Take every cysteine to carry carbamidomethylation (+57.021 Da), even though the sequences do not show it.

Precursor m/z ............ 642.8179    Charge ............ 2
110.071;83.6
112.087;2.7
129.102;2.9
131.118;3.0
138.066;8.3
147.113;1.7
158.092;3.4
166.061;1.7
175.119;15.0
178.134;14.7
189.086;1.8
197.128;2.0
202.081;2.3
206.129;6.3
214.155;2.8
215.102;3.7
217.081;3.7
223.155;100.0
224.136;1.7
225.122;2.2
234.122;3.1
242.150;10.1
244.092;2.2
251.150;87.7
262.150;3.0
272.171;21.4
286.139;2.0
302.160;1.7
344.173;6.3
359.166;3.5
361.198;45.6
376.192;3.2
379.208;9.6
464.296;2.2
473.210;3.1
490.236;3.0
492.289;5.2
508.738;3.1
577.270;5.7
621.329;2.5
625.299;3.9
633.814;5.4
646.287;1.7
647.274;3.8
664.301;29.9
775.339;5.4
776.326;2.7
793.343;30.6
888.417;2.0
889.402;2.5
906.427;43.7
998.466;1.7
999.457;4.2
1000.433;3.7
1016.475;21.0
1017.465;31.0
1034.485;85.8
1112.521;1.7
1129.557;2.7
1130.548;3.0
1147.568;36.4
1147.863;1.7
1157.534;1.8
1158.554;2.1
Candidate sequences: {"HLQIESSNNSR": "confident"}
Modified residues: none
Mass error: -0.5 ppm
Intensity explained: 87%
Order not shown by the fragments: none
Explained peaks: {"y1 +R": 175.119, "y2 +S": 262.150, "y3 +N": 376.192, "y4 +N": 490.236, "y5 +S": 577.270, "y6 +S": 664.301, "y7 +E": 793.343, "y8 +I": 906.427, "y9 +Q": 1034.485, "y10 +L": 1147.568, "b2 +HL": 251.150, "b3 +Q": 379.208, "b4 +I": 492.289, "b5 +E": 621.329, "y1-NH3": 158.092, "y3-NH3": 359.166, "y4-NH3": 473.210, "y6-H2O": 646.287, "y6-NH3": 647.274, "y7-H2O": 775.339, "y8-H2O": 888.417, "y8-NH3": 889.402, "y9-H2O": 1016.475, "y9-NH3": 1017.465, "y9-H2O 2+": 508.738, "y10-H2O": 1129.557, "y10-NH3": 1130.548, "b3-H2O": 361.198, "a2": 223.155, "a4": 464.296, "precursor-H2O 2+": 633.814, "int. ES-CO": 189.086, "int. SN": 202.081, "int. LQ-CO": 214.155, "int. ES": 217.081, "int. LQ": 242.150, "imm H": 110.071, "imm R-NH3": 112.087}

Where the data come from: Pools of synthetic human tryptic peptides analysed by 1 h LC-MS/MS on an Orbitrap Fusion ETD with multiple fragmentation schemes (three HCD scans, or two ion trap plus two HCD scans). Conditions of this sample: run type: standard. Ion dissociation was performed by HCD. Sample: chemically synthesised peptides.